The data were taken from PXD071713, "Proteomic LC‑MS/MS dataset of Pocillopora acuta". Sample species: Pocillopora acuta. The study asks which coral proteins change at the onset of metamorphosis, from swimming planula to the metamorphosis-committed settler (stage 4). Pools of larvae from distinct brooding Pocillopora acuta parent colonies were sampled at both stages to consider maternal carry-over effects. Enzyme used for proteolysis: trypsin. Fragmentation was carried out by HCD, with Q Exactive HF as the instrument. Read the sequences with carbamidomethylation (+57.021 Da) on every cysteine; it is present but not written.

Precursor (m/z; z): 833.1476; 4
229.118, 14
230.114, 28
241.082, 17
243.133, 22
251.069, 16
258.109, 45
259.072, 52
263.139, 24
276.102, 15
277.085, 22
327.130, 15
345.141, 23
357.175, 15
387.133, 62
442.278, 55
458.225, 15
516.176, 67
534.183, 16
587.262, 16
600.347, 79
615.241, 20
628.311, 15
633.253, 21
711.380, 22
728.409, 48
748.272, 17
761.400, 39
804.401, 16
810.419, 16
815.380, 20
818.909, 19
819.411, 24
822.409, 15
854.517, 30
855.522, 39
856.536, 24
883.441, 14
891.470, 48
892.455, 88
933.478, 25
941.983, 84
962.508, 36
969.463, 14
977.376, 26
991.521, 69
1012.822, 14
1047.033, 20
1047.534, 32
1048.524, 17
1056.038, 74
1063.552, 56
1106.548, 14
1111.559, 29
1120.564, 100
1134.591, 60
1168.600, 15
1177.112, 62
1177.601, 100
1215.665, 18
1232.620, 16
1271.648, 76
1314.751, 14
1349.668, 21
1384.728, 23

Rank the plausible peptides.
{"EM[Oxidation]QEVDTQLEEVVFDHLHATAYQGTPLGR": "almost certain, 99%"}

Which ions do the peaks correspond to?
  229.12 int. EV
  230.11 int. TQ
  243.13 int. LE
  258.11 int. QE
  259.07 b2-18
  276.10 int. M[Oxidation]Q
  277.09 b2
  327.13 int. DTQ-18
  345.14 int. DTQ
  357.18 int. QEV
  387.13 b3-18
  442.28 y4
  458.23 int. DTQL
  516.18 b4-18
  534.18 b4
  600.35 y6
  615.24 b5-18
  628.31 y17^3
  633.25 b5
  711.38 y7-17
  728.41 y7
  748.27 b6
  761.40 y14^2
  818.91 y15^2
  819.41 y15^2 13C
  883.44 y16-18^2
  891.47 y8
  892.46 y16^2
  933.48 y17-17^2
  941.98 y17^2
  962.51 y9
  977.38 b8
  991.52 y18^2
  1047.03 y19-18^2
  1047.53 y19-17^2
  1056.04 y19^2
  1063.55 y10
  1111.56 y20-18^2
  1120.56 y20^2
  1134.59 y11
  1168.60 y21-17^2
  1177.11 y21^2
  1232.62 y22-17^2
  1271.65 y12
  1384.73 y13